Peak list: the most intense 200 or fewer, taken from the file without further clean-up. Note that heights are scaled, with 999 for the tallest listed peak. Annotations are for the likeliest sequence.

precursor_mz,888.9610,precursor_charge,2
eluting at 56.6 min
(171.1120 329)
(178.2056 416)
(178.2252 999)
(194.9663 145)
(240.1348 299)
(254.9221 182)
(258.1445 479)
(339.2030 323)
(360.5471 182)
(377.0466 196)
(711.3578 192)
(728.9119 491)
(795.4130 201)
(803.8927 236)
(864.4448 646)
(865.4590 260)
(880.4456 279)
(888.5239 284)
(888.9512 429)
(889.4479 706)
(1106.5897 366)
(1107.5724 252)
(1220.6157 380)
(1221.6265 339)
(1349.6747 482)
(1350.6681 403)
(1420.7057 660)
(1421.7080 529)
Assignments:
y_8	864.4448
y_9 +K(+114.04)	1106.5897
y_10 +N	1220.6157
y_11 +E	1349.6747
y_12 +A	1420.7057
y_14++ +SV	803.8927
b_2 +VA	171.1120
b_3 +S	258.1445
b_3-H2O	240.1348
b_4-H2O	339.2030
precursor-NH3++	880.4456
y_10 iso1	1221.6265
y_11 iso1	1350.6681
y_12 iso1	1421.7080
Assignment: VASVAENK(+114.04)GLFEEAAK (confidence 0.90)
PTMs: a diglycine remnant of ubiquitin on K8
Formula: C77H125N21O27
Theoretical neutral mass: 1775.9054 Da
Explained intensity: 54%
Organism: Homo sapiens
Observed mass: 1775.907 Da
Order not shown by the fragments: V1-A2, G9-K16

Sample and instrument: Sample species: Homo sapiens. Protease: trypsin. The instrument in this experiment was Orbitrap Fusion Lumos; ions were fragmented by HCD.